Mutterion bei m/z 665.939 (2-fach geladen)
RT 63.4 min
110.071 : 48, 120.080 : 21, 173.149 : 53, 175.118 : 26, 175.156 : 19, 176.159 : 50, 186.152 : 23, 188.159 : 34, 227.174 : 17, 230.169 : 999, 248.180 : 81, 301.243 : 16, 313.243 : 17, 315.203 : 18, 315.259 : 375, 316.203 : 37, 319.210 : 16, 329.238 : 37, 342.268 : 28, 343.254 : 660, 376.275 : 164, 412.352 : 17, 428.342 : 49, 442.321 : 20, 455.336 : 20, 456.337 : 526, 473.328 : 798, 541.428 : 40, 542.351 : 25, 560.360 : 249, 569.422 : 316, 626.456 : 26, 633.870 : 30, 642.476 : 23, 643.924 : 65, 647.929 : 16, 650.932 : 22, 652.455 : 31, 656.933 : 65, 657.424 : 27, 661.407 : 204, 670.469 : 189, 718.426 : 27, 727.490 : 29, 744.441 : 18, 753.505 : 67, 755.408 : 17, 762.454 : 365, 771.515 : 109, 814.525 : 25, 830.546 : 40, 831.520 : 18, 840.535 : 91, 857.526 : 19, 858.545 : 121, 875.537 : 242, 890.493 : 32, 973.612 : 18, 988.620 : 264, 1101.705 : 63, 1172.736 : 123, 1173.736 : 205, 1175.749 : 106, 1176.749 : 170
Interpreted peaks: 227.174 int(LL), 230.169 whole tag, 315.259 a1+, 343.254 b1+, 376.275 y1+, 428.342 a2+, 456.337 b2+, 473.328 y2+, 541.428 a3+, 542.351 y3-H2O+, 560.360 y3+, 569.422 b3+, 642.476 a4+, 652.455 b4-H2O+, 656.933 precursor-H2O++, 657.424 precursor-NH3++, 661.407 y4+, 670.469 b4+, 744.441 y5-H2O+, 753.505 b5-H2O+, 762.454 y5+, 771.515 b5+, 840.535 b6-H2O+, 857.526 y6-H2O+, 858.545 b6+, 875.537 y6+, 988.620 y7+
Possible peptides:
1) (tmt)-LLLTTSPK(tmt): 70%
2) (tmt)-LLLTTPSK(tmt): 5%
3) none of these: 25%
Neutral mass: 1329.863 Da

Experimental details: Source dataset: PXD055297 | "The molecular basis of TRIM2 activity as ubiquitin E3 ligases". Species listed for the study: Homo sapiens and Mus musculus. The sample: method: TMT isobaric labelling, high pH reversed-phase fractionation, nanoLC-MS/MS DDA; fraction: fraction 7. Proteins were proteolysed with trypsin. Precursor fragmentation: HCD.